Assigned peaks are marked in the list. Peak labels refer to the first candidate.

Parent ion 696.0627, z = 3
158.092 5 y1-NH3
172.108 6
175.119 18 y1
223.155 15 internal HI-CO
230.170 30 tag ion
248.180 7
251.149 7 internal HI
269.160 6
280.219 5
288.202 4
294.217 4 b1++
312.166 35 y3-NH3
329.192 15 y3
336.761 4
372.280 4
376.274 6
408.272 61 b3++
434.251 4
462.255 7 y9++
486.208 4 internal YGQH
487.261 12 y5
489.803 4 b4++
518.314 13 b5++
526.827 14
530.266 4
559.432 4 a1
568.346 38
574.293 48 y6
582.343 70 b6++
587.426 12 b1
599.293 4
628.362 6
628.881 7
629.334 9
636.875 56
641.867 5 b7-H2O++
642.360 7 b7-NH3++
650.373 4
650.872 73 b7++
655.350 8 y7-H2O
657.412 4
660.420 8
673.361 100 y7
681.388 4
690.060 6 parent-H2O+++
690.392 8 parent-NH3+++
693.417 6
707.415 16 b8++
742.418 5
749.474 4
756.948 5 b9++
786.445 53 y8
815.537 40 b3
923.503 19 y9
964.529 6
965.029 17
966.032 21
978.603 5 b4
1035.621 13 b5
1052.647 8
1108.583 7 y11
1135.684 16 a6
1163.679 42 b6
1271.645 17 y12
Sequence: [TMT6plex]-K[TMT6plex]LDYGQHIVSGTPGR [near certain]
Mods: a TMT 6/10/11-plex tag on the N-terminus and a TMT 6/10/11-plex tag on K1 | Chemical formula: C87[13C]8H154N24[15N]2O26 | Calculated monoisotopic mass: 2085.1737 Da | Precursor mass error: -3.5 ppm | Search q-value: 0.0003 | Species: Drosophila melanogaster | Measured neutral mass: 2085.166 Da

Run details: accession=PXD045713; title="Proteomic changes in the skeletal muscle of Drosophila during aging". Organism: Drosophila melanogaster. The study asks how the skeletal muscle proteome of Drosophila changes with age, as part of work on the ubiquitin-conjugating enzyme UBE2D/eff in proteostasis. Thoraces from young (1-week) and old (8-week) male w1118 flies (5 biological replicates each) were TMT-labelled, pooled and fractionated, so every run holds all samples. Sample conditions: run type: fraction series; strain: w1118; material: thorax (skeletal muscle), male; mixed conditions: age 1 week and 8 weeks; fraction: 3. Proteins were digested with trypsin. The spectra come from Orbitrap Fusion, and fragmentation was by HCD.